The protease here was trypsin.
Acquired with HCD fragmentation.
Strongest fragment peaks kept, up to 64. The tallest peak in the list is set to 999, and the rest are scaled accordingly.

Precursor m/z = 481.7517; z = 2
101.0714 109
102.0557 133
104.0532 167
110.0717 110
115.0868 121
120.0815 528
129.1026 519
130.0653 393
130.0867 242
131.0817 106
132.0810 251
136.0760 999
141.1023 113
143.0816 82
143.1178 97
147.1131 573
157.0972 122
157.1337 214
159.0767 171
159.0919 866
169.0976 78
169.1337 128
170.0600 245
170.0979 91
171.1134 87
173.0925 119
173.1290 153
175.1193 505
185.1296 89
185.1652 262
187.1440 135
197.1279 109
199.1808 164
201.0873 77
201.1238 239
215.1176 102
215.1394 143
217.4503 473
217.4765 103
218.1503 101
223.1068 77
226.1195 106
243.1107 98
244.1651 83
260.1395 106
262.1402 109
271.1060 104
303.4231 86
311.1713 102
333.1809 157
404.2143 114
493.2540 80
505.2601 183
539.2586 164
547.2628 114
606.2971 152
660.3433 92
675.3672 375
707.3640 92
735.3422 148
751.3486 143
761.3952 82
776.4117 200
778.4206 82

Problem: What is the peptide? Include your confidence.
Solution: {"WTGLTAADK": 0.99}

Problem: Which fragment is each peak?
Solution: y1-H2O = 129.1026, y1-NH3 = 130.0867, y1 = 147.1131, immonium W = 159.0919, a2 = 260.1395, y2 = 262.1402, y3 = 333.1809, y4 = 404.2143, y5 = 505.2601, y7 = 675.3672, y8 = 776.4117

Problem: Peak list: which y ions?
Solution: y1, y2, y3, y4, y5, y7 and y8.

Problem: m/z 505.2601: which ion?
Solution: mz=505.2601; ion=y5; description=the last 5 residues (TAADK), charge 1+

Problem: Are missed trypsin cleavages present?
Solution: None.